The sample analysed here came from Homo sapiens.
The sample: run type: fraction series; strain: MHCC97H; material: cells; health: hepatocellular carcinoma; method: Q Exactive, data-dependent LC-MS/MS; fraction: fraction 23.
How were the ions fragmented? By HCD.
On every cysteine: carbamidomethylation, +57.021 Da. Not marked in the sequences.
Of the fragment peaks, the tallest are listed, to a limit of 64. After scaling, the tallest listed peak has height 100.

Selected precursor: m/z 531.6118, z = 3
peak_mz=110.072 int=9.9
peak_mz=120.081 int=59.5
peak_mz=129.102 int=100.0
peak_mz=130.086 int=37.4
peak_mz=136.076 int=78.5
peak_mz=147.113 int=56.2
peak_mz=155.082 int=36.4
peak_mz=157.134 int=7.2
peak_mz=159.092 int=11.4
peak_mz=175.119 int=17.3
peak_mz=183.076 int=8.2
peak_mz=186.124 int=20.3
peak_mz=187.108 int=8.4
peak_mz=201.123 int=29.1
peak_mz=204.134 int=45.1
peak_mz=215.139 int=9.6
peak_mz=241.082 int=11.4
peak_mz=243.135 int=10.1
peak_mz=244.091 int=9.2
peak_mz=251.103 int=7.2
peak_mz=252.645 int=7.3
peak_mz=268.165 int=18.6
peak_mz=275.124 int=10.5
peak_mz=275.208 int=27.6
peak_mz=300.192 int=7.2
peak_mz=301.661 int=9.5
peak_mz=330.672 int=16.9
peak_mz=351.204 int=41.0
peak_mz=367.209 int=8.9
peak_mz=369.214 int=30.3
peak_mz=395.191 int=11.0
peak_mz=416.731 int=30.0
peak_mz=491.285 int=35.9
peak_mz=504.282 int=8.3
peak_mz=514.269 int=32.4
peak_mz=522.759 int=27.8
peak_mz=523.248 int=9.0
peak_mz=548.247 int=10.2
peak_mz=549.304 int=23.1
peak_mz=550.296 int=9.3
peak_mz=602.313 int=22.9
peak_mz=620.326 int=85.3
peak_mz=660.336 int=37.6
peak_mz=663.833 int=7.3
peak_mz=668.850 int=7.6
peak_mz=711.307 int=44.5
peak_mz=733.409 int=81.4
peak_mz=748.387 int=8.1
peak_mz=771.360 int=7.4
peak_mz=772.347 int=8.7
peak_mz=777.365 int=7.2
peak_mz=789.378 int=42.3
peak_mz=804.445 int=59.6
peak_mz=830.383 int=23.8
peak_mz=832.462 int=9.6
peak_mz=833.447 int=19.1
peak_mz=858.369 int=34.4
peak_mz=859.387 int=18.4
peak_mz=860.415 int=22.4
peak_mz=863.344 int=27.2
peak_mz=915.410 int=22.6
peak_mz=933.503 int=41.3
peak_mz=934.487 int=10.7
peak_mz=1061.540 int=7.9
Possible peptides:
#1 PGLTYQEALESEKK (prob. 0.99)
PTMs: none
Monoisotopic mass: 1591.8094 Da
Mass error: +2.6 ppm
Backbone bonds with an ion: 12 of 13
From protein: Bromodomain adjacent to zinc finger domain protein 1A (BAZ1A, Q9NRL2)
Protein positions: 60-73
Observed mass: 1591.814 Da
Ion assignments: {"147.11": "y1", "275.21": "y2", "491.29": "y4", "620.33": "y5", "733.41": "y6", "367.21": "y6 2+", "804.45": "y7", "1061.54": "y9", "748.39": "y13 2+", "155.08": "b2", "268.17": "b3", "369.21": "b4", "660.34": "b6", "789.38": "b7", "860.42": "b8", "129.10": "y1-H2O", "130.09": "y1-NH3", "602.31": "y5-H2O", "301.66": "y5-H2O 2+", "522.76": "y9-NH3 2+", "351.20": "b4-H2O", "514.27": "b5-H2O", "771.36": "b7-H2O", "772.35": "b7-NH3", "215.14": "internal LT", "243.14": "internal LE", "136.08": "Y immonium"}